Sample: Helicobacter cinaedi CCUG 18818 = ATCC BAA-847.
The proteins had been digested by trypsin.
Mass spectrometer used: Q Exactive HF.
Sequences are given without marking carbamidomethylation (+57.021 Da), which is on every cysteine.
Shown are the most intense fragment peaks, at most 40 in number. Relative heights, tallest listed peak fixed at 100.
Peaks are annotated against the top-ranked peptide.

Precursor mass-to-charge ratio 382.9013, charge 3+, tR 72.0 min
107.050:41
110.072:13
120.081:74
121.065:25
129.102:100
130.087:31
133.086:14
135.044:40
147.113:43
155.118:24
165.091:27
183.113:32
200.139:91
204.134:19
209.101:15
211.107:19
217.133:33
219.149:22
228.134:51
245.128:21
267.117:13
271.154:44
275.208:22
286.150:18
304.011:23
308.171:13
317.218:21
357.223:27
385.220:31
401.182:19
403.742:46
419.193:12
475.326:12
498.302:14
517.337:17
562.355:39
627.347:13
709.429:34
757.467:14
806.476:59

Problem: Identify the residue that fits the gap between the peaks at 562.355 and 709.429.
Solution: The peaks are 147.074 apart, matching phenylalanine (F) with residue mass 147.068.

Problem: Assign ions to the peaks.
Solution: 147.113 -> y1 +K; 275.208 -> y2 +K; 475.326 -> y4 +SI; 562.355 -> y5 +S; 709.429 -> y6 +F; 806.476 -> y7 +P; 403.742 -> y7++; 228.134 -> b2 +IN; 129.102 -> y1-H2O; 130.087 -> y1-NH3; 211.107 -> b2-NH3; 200.139 -> a2; 217.133 -> int. PF-CO; 245.128 -> int. PF; 419.193 -> int. PFSS; 120.081 -> immonium F

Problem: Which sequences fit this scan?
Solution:
1) INIPFSSIKK - 0.99

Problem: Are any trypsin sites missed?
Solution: 1 skipped, after K9.

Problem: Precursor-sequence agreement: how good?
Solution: m/z (calc) = 382.9009; error = +1.1 ppm.

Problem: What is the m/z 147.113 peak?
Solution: What appears at m/z 147.113 is y1, namely the last residue (K), charge 1+.